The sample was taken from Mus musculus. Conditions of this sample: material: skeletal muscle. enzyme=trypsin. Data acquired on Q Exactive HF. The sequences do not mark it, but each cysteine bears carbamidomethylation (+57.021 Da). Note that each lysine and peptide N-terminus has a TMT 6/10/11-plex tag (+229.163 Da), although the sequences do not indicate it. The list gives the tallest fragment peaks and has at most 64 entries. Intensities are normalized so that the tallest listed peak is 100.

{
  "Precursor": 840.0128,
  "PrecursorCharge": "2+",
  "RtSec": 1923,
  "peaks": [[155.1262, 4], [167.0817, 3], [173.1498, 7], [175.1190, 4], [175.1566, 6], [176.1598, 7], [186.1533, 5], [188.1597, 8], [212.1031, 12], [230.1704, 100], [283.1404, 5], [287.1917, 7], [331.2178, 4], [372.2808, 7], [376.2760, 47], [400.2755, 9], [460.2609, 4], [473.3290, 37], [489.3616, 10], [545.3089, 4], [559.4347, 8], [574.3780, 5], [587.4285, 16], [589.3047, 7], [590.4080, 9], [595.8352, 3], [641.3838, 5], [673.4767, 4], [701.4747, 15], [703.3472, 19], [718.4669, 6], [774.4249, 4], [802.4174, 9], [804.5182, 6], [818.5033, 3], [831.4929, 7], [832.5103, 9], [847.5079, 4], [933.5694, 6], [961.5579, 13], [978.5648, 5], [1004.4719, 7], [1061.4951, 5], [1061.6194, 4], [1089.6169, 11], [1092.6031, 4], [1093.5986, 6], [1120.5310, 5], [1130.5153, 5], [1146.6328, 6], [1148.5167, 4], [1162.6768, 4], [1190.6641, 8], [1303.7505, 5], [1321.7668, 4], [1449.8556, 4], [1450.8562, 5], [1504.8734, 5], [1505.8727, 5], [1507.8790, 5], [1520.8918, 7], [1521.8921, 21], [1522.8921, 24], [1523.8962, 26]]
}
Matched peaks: 376.2760 is y1 +K, 489.3616 is y2 +I, 590.4080 is y3 +T, 718.4669 is y4 +Q, 847.5079 is y5 +E, 978.5648 is y6 +M, 1092.6031 is y7 +N, 587.4285 is b1 +K, 701.4747 is b2 +N, 832.5103 is b3 +M, 961.5579 is b4 +E, 1089.6169 is b5 +Q, 545.3089 is b5^2, 1190.6641 is b6 +T, 595.8352 is b6^2, 1303.7505 is b7 +I, 559.4347 is a1, 673.4767 is a2, 804.5182 is a3, 1061.6194 is a5, 831.4929 is precursor-NH3^2, 230.1704 is tag ion
Shortlist:
  KNMEQTIK (0.99)
Elemental formula: C65[13C]12H134N15[15N]3O20S
Monoisotopic mass: 1678.0056 Da
Error: +3.2 ppm
Backbone bonds with an ion: 7 of 7
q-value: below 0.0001
Neutral mass: 1678.011 Da
Residues whose order the peaks leave open: none